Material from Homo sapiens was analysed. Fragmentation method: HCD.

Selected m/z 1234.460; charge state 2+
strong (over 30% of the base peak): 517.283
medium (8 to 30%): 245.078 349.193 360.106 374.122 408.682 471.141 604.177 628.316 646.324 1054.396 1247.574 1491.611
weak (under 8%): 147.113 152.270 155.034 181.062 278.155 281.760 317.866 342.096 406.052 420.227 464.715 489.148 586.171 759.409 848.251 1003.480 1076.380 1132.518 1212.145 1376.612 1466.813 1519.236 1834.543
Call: DEEDDEDEDEDEDEIEPAAMK - near certain
Modified residues: none
Molecular formula: C96H142N22O52S
Observed mass: 2466.905 Da
Stretches of unproven order: D1-E2, E6-D7, E10-D11, D13-E14
Fragment matches:
* 147.113 = y1
* 245.078 = b2
* 278.155 = y2
* 342.096 = int EDD-18
* 349.193 = y3
* 360.106 = int EDD
* 374.122 = b3
* 420.227 = y4
* 471.141 = b4-18
* 489.148 = b4
* 517.283 = y5
* 586.171 = b5-18
* 604.177 = b5
* 628.316 = y6-18
* 646.324 = y6
* 759.409 = y7
* 848.251 = b7
* 1003.480 = y9
* 1132.518 = y10
* 1376.612 = y12
* 1491.611 = y13